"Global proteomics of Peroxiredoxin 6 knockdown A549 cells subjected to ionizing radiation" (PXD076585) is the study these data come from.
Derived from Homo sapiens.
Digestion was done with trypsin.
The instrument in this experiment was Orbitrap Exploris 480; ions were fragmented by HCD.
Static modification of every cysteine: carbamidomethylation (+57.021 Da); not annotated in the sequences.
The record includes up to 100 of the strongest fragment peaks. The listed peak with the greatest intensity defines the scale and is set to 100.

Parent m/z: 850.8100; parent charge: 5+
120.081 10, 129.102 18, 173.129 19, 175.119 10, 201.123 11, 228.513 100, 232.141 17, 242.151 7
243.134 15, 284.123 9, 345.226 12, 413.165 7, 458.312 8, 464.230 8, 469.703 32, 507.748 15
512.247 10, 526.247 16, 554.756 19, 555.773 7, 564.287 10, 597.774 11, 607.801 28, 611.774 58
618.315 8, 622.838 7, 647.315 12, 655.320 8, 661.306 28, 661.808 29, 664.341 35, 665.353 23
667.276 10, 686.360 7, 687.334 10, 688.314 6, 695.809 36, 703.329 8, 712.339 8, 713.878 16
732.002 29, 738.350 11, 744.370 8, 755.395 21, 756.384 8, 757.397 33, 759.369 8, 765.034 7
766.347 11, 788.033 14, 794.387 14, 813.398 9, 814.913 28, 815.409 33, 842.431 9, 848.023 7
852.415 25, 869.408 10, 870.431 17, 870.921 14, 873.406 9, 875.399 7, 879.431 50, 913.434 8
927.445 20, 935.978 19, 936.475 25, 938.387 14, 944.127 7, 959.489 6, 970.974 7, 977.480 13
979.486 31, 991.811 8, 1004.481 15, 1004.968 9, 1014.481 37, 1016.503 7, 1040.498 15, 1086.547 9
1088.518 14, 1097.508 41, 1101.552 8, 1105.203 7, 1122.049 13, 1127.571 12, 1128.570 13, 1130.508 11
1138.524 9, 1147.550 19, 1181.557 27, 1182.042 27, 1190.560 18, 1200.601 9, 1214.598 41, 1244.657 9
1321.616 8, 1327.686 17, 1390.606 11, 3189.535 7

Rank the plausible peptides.
DEERHVGDLGNVTADKDGVADVSIEDSVISLSGDHCIIGR (99%)

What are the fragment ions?
173.129 int VT-CO; 175.119 y1; 201.123 int VT; 232.141 y2; 243.134 int IE; 345.226 y3; 458.312 y4; 464.230 y8++; 469.703 b8++; 507.748 y9++; 526.247 b9++; 554.756 b10++; 555.773 y10-NH3++; 564.287 y10++; 607.801 y11++; 611.774 b11++; 661.306 b12++; 661.808 b12++ M+1; 664.341 y12++; 667.276 b5; 686.360 y19+++; 703.329 b13-NH3++; 713.878 y13++; 732.002 b21+++; 738.350 b14-H2O++; 755.395 y6; 757.397 y14++; 765.034 b22+++; 766.347 b6; 814.913 y15++; 815.409 y15++ M+1; 852.415 y7-H2O; 870.431 y7; 870.921 y16-NH3++; 879.431 y16++; 927.445 y8; 935.978 y17++; 936.475 y17++ M+1; 938.387 b8; 970.974 y18-NH3++; 979.486 y18++; 1004.481 b19++; 1014.481 y9; 1086.547 y20++; 1088.518 b21-H2O++; 1097.508 b21++; 1122.049 y21++; 1127.571 y10; 1128.570 y10 M+1; 1138.524 b22-NH3++; 1181.557 b23-H2O++; 1182.042 b23-NH3++; 1190.560 b23++; 1214.598 y11; 1321.616 b12; 1327.686 y12

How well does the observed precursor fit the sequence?
The deviation from the calculated m/z of 850.8111 is -1.3 ppm.

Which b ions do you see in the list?
b5, b6, b8, b9, b10, b11, b12, b19, b21, b22 and b23.

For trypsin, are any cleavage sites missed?
The count is 2, after R4 and K16.

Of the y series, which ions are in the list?
y1, y2, y3, y4, y6, y7, y8, y9, y10, y11, y12, y13, y14, y15, y16, y17, y18, y19, y20 and y21.